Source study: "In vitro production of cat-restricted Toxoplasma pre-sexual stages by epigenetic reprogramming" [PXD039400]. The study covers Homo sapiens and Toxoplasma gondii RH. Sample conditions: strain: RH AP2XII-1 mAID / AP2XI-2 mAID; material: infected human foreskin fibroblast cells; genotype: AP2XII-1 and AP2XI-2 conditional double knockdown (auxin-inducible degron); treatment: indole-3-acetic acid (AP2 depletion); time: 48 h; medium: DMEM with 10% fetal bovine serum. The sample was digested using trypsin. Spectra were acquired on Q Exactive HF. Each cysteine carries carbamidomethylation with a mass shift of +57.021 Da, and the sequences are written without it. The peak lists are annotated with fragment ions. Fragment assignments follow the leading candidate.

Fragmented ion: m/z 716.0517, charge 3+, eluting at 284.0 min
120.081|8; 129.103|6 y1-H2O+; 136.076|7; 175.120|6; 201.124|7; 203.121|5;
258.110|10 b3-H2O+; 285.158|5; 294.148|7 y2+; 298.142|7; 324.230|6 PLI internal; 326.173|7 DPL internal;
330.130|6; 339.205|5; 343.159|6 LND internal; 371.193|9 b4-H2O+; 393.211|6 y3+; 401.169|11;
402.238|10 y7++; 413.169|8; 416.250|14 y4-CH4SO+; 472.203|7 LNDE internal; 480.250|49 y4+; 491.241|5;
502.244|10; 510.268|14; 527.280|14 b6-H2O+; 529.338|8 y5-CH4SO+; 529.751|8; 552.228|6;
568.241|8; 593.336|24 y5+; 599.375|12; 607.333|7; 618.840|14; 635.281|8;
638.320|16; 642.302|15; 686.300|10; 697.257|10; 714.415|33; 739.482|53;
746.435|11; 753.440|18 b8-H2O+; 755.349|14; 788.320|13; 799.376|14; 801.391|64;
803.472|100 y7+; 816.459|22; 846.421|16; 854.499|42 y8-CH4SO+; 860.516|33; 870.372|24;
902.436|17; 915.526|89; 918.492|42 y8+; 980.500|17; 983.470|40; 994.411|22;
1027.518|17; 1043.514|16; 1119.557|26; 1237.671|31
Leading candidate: TSSIVGILNDEVDPLISVM(+15.99)K - high
Chemical formula: C93H160N22O33S | Monoisotopic mass: 2145.1239 Da | Precursor error: +4.4 ppm | Bond coverage: 6 of 19 | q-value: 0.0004 | Taxon: Toxoplasma gondii | Observed mass: 2145.133 Da